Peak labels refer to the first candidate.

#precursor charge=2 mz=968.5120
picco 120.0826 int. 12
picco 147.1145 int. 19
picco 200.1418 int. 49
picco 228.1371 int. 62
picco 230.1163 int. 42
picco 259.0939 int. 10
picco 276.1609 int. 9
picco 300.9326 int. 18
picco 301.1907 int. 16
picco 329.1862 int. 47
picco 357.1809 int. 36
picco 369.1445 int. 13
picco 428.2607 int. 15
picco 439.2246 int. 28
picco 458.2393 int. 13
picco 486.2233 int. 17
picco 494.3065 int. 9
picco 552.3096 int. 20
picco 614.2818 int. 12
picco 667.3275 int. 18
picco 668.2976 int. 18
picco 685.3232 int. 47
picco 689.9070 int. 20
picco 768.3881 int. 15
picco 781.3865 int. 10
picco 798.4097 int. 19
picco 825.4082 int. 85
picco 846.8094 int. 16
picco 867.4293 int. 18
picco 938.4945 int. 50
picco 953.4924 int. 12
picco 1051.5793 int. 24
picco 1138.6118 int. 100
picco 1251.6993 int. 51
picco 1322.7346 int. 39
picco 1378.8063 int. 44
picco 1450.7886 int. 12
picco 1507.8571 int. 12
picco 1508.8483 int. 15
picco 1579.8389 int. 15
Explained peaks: y1 147.1145; y2 276.1609; y3 439.2246; y4 552.3096; y6 768.3881; y7 825.4082; y8 938.4945; y9 1051.5793; y10 1138.6118; y11 1251.6993; y12 1322.7346; y13 1450.7886; y14 1579.8389; b2 228.1371; b3 357.1809; b4 486.2233; b5 614.2818; b6 685.3232; b7 798.4097; b6-NH3 668.2976; b7-NH3 781.3865; b8-H2O 867.4293; a2 200.1418; a3 329.1862; int. EE 259.0939
Assignment: NLEEQAISLIGTDIYEK
Reliability: very strong
Formula: C85H138N20O31
Precursor mass error: +13.3 ppm
Intensity explained: 75%
Bond coverage: 14 of 16
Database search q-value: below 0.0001
Order not shown by the fragments: N1-L2, T12-D13

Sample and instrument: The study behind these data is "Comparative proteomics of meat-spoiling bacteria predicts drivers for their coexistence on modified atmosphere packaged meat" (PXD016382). Experimental condition: material: bacterial cells; medium: meat simulation medium; time: exponential growth phase. The digesting enzyme was trypsin. Mass spectrometer: Q Exactive HF-X. Fragmentation method: HCD.